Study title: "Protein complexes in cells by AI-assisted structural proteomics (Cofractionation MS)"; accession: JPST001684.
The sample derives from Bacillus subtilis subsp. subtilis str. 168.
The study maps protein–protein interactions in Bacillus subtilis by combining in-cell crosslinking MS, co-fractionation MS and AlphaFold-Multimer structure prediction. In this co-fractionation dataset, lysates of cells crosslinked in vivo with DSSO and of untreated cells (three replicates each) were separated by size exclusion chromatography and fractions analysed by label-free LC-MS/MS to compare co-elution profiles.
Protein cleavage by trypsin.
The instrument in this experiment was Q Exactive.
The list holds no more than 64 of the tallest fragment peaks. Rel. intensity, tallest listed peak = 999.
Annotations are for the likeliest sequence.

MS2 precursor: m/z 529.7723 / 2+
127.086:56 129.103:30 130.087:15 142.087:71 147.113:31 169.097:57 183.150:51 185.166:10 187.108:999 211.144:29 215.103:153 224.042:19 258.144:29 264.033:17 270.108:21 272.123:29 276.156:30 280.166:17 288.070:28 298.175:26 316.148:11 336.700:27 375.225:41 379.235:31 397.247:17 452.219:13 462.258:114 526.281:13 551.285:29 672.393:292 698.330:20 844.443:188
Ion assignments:
147.11 → y1
276.16 → y2
375.23 → y3
462.26 → y4
672.39 → y6
336.70 → y6++
844.44 → y8
215.10 → b2
272.12 → b3
129.10 → y1-H2O
130.09 → y1-NH3
258.14 → y2-H2O
187.11 → a2
183.15 → internal PI-CO
211.14 → internal PI
270.11 → internal GDP
280.17 → internal PIS-H2O
298.18 → internal PIS
397.25 → internal PISV
Top hit: DVGDPISVEK
Match confidence: confident
Other candidates: -
PTMs: none
Elemental formula: C45H75N11O18
Intensity explained: 85%
Bond coverage: 7 of 9
Observed mass: 1057.530 Da